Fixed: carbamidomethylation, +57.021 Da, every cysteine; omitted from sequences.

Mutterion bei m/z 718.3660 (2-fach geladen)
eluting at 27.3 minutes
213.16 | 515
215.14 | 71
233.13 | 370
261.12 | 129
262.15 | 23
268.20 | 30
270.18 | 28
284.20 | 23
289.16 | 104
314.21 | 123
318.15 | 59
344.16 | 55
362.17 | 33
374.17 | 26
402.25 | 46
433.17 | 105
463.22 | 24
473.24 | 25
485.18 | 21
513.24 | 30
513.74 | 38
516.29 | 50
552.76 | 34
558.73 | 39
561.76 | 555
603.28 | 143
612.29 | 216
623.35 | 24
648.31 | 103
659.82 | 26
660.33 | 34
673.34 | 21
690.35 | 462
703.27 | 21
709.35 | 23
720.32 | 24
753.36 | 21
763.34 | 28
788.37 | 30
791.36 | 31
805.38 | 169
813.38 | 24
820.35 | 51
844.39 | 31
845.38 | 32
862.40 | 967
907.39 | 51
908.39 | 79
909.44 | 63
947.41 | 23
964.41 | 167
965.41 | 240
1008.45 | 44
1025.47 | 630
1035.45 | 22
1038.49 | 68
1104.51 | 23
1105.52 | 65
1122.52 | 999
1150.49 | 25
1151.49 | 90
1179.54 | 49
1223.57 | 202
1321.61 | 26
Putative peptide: VLTPYGDSSNLGGR, confident, 99%
Modified residues: none
Molecular formula: C61H98N18O22
Calculated monoisotopic mass: 1434.7103 Da
Share of listed intensity explained: 80%
Protein: Gloverin-like (LOC113517245, A0A6J1WQI3)
Position in protein: 107-120
Taxon: Galleria mellonella
Order not fixed by the main ion series: V1-L2, G12-R14
Peak labels: 213.16 is b(2), 215.14 is internal-LT, 233.13 is internal-PY-CO, 261.12 is internal-PY, 289.16 is y(3), 314.21 is b(3), 318.15 is internal-PYG, 344.16 is internal-TPY-H2O, 362.17 is internal-TPY, 402.25 is y(4), 433.17 is internal-PYGD, 513.24 is y(10) 2+, 513.74 is y(10) 2+ M+1, 516.29 is y(5), 552.76 is y(11)-H2O 2+, 561.76 is y(11) 2+, 603.28 is y(12)-H2O 2+, 612.29 is y(12) 2+, 659.82 is y(13)-H2O 2+, 660.33 is y(13)-H2O 2+ M+1, 690.35 is y(7), 805.38 is y(8), 844.39 is y(9)-H2O, 845.38 is y(9)-NH3, 862.40 is y(9), 1008.45 is y(10)-NH3, 1025.47 is y(10), 1104.51 is y(11)-H2O, 1122.52 is y(11), 1223.57 is y(12)
Looks chimeric with: IGLWGSGDGQSNSR (2+), giving 262.15 is y(2), 284.20 is b(3), 463.22 is y(4), 648.31 is y(6), 763.34 is y(7), 820.35 is y(8), 907.39 is y(9), 964.41 is y(10), 1150.49 is y(11)

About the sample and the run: Organism(s): Galleria mellonella. Experimental condition: material: saliva; time: larva; medium: beeswax. Digestion: trypsin. MS/MS acquired on Q Exactive HF.